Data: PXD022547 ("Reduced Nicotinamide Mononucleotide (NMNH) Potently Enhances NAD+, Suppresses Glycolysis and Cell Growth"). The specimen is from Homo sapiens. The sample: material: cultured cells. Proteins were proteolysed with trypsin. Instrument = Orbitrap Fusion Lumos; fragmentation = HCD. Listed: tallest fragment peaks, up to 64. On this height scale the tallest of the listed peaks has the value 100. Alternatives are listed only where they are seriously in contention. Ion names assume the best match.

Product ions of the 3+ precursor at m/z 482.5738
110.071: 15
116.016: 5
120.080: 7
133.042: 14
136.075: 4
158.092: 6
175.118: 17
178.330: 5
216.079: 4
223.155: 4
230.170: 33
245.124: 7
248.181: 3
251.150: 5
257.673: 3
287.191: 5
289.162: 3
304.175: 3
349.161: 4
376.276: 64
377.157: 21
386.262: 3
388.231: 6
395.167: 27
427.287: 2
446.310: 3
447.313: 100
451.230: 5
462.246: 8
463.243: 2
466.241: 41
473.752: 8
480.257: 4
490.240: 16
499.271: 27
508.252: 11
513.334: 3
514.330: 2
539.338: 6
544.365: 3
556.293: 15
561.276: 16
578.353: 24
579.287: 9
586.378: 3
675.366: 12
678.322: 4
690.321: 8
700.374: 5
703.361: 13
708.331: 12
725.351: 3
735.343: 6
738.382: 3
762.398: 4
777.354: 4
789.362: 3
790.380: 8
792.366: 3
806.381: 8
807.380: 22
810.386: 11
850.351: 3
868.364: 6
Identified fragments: 376.28 y1 | 447.31 y2 | 578.35 y3 | 738.38 y4 | 395.17 b3 | 508.25 b4 | 579.29 b5 | 708.33 b6 | 868.36 b7 | 377.16 b3-H2O | 490.24 b4-H2O | 561.28 b5-H2O | 690.32 b6-H2O | 850.35 b7-H2O | 480.26 a4 | 223.16 int(HI-CO) | 251.15 int(HI) | 451.23 int(HIAE) | 110.07 imm. H | 133.04 imm. C(cam) | 230.17 tag ion
Plausible peptides: {"EQHIAEC[+57.0215]MAK[+229.1629]": 0.99}
Modified residues: carbamidomethylation on C7 and a TMT 6/10/11-plex tag on K10
Chemical formula: C57[13C]4H101N16[15N]O19S2
Theoretical neutral mass: 1444.7006 Da
Explained intensity: 56%
Backbone bonds with an ion: 7 of 9
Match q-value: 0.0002
Protein match: Large ribosomal subunit protein mL64 (GADD45GIP1, Q8TAE8)
Residues: 118-127
Protein's organism: Homo sapiens
Observed mass: 1444.700 Da